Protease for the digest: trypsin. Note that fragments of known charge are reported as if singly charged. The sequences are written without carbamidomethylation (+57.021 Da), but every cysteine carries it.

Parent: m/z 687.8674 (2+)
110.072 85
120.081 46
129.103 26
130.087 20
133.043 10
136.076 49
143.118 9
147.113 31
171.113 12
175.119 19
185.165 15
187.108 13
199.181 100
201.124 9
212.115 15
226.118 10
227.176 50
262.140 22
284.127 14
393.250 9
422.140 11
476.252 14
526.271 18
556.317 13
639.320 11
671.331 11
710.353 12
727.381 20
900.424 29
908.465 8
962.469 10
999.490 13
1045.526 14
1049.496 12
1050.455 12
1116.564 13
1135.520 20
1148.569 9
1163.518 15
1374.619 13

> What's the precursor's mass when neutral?
It is 1373.720 Da, since (m/z − 1.00728) × 2 gives that value.

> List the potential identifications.
- LIVSGAYDYFVK (99%)

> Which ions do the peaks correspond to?
147.113 y(1), 393.250 y(3), 556.317 y(4), 671.331 y(5), 962.469 y(8), 1049.496 y(9), 1148.569 y(10), 227.176 b(2), 129.103 y(1)-H2O, 130.087 y(1)-NH3, 199.181 a(2), 187.108 internal VS, 120.081 imm F, 136.076 imm Y

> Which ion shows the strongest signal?
The peak at m/z 199.181 comes from a(2), that is, the first 2 residues (LI), charge 1+, minus CO.

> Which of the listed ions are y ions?
y1, y3, y4, y5, y8, y9 and y10.

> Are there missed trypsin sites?
Missed sites: 0.

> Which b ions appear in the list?
b2.